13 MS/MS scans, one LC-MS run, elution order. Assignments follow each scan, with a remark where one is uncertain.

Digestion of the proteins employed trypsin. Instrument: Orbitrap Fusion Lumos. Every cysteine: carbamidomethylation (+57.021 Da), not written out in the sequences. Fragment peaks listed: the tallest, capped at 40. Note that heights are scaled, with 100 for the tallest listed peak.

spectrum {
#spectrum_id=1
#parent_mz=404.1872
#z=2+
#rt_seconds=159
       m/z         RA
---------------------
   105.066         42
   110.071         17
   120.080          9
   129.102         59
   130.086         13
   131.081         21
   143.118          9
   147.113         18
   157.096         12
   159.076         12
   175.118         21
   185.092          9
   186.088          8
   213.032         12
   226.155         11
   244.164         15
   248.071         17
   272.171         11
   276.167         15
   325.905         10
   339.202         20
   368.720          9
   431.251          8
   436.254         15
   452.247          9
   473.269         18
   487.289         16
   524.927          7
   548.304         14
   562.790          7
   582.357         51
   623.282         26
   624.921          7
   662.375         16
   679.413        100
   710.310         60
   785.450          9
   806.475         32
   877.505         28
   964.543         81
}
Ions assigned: none
Rank 1: not identified

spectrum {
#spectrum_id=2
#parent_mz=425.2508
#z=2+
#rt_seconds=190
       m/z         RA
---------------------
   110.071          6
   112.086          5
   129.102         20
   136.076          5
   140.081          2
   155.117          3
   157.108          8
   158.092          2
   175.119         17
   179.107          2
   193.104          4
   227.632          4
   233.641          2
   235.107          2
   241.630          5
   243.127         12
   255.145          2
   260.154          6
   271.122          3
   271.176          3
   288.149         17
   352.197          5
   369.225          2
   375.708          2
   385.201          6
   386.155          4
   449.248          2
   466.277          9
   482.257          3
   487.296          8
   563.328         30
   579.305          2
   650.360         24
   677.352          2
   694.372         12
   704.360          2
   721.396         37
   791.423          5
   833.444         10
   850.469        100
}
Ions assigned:
m/z 175.119: y1+
m/z 369.225: y3+
m/z 466.277: y4+
m/z 233.641: y4++
m/z 563.328: y5+
m/z 650.360: y6+
m/z 721.396: y7+
m/z 157.108: y1-H2O+
m/z 158.092: y1-NH3+
m/z 255.145: y2-NH3+
m/z 352.197: y3-NH3+
m/z 449.248: y4-NH3+
m/z 112.086: imm R-NH3
Rank 1: KASPPPPR [very strong]
Chemical formula: C38H64N12O10
Precursor mass error: +0.2 ppm
Share of listed intensity explained: 37%

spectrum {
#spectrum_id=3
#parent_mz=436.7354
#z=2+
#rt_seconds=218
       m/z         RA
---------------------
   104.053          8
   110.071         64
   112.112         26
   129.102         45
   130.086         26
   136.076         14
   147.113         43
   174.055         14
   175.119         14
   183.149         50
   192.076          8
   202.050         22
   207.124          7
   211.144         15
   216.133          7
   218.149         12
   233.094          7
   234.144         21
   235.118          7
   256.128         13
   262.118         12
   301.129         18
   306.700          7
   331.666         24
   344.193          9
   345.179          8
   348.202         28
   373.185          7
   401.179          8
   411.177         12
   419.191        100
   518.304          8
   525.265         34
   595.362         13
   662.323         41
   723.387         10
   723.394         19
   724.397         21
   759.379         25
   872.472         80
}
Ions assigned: none
Rank 1: unknown

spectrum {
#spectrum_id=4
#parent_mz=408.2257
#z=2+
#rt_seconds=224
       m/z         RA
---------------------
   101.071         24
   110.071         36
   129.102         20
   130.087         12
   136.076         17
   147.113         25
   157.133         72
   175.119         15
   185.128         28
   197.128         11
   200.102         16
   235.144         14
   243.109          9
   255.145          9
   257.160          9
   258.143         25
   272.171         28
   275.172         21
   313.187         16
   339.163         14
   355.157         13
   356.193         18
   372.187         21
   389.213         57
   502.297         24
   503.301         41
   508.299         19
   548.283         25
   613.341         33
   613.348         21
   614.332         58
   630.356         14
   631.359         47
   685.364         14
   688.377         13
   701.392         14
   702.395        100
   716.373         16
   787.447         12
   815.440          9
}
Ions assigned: none
Rank 1: unassigned

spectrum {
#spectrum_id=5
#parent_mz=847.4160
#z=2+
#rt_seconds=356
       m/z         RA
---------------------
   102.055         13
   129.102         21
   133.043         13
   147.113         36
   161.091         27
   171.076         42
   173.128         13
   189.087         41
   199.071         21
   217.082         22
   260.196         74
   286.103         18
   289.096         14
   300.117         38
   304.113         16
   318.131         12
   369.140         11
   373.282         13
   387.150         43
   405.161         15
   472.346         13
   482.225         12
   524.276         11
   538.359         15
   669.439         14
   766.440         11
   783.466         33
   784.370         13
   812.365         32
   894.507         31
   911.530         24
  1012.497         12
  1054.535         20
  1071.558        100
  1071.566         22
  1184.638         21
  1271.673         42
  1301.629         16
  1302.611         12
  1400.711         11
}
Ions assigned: none
Rank 1: unassigned

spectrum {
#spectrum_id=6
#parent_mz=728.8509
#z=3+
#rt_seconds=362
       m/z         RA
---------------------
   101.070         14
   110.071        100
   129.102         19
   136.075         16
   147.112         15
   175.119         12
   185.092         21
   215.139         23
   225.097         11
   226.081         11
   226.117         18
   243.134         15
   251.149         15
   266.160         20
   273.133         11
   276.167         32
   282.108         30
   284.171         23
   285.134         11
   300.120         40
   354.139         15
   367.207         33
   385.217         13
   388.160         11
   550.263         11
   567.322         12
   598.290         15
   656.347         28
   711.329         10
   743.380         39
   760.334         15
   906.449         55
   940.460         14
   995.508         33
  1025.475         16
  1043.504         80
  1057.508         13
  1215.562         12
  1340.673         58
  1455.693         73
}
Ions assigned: none
Rank 1: not identified

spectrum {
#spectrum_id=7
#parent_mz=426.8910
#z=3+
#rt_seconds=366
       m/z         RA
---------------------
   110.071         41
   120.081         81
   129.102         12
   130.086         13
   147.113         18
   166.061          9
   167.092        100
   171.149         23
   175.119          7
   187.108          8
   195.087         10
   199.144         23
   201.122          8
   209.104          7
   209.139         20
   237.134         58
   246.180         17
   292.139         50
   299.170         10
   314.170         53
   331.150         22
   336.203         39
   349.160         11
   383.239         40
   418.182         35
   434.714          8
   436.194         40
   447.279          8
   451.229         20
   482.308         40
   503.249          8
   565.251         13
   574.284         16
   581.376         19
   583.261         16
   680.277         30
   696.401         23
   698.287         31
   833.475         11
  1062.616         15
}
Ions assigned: none
Rank 1: none found

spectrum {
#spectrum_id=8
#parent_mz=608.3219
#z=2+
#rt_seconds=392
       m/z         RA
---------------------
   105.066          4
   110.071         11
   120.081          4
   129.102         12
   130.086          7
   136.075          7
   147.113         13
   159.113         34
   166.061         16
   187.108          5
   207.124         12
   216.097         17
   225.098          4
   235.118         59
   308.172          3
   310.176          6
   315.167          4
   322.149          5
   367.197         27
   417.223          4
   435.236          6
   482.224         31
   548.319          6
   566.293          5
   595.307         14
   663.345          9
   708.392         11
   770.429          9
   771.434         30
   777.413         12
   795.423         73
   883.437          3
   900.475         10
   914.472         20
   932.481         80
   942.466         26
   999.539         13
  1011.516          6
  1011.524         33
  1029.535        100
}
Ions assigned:
m/z 147.113: y1+
m/z 566.293: b5+
m/z 663.345: b6+
m/z 129.102: y1-H2O+
m/z 130.086: y1-NH3+
m/z 417.223: y8-NH3++
m/z 110.071: imm H
m/z 136.075: imm Y
Rank 1: LHDLSPAAYTK [weak]

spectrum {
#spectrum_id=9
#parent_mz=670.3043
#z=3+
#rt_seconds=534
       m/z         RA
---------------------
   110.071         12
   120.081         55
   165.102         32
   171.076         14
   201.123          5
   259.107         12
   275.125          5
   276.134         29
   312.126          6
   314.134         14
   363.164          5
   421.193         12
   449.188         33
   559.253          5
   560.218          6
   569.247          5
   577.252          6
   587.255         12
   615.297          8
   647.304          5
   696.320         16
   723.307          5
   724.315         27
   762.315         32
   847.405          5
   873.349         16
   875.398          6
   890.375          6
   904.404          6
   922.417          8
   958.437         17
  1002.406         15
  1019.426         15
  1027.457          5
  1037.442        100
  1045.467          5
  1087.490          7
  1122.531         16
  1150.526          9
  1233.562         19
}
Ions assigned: none
Rank 1: unassigned

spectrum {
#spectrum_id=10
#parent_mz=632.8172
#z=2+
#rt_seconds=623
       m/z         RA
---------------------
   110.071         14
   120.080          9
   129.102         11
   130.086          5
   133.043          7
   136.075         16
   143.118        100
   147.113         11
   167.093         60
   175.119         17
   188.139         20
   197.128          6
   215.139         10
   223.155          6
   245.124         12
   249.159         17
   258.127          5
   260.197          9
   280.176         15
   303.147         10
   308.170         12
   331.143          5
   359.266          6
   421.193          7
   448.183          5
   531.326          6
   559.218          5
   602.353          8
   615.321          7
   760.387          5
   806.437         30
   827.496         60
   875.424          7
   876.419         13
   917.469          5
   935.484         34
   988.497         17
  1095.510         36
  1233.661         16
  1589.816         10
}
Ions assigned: none
Rank 1: unidentified

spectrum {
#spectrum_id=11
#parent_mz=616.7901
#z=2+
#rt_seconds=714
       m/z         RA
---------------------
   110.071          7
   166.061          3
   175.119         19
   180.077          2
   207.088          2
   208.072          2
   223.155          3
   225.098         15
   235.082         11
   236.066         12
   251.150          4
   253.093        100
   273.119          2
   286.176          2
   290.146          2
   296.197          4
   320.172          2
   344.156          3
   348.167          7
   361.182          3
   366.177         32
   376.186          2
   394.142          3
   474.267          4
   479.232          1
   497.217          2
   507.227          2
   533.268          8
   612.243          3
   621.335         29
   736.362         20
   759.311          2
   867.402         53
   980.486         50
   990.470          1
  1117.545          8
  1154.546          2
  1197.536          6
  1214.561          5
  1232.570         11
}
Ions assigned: none
Rank 1: unidentified

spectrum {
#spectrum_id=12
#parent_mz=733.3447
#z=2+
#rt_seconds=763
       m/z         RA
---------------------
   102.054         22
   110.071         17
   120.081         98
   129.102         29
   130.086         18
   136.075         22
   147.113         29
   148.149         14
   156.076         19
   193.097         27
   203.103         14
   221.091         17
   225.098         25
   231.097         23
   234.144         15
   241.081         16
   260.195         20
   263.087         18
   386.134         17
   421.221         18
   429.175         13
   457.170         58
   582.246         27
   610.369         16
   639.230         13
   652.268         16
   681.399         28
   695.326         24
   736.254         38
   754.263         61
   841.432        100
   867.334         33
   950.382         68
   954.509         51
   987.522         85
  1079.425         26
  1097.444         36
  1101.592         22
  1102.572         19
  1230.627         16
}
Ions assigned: none
Rank 1: no confident match

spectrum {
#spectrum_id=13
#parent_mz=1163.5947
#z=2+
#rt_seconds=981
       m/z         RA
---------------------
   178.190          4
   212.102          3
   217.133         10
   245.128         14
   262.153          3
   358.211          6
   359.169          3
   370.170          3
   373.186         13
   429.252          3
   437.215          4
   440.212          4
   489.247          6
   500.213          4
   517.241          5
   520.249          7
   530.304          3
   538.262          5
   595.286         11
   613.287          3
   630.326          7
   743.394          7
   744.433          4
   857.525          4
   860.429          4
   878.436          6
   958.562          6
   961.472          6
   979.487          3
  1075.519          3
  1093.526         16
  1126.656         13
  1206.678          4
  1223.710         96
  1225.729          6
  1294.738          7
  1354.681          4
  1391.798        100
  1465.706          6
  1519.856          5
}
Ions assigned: none
Rank 1: no confident match